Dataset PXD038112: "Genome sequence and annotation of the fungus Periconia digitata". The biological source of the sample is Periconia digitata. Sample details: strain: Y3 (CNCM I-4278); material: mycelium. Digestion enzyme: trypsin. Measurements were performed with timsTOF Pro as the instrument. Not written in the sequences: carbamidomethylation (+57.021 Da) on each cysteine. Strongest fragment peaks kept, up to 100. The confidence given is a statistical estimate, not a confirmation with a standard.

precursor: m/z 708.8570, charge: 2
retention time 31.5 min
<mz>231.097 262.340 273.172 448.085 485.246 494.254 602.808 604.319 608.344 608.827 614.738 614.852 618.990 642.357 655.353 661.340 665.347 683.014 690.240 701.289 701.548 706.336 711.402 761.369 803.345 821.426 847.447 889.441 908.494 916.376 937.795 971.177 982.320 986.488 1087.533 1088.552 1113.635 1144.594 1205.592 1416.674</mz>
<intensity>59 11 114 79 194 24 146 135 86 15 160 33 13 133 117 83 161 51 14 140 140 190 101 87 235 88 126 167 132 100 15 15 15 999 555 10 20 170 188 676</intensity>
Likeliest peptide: (+42.01)-STVTPEVTWAQR, 90%
Monoisotopic mass: 1415.7045 Da
Explained intensity: 35%
Bonds covered: 5 of 11
Protein: CS domain-containing protein (PDIGIT_LOCUS809, A0A9W4U2E1)
Species: Periconia digitata
Observed mass: 1415.699 Da
Fragment assignments:
b(2) 231.097
y(8)-NH3^2 485.246
y(5) 661.340
y(7) 889.441
y(8) 986.488
y(9) 1087.533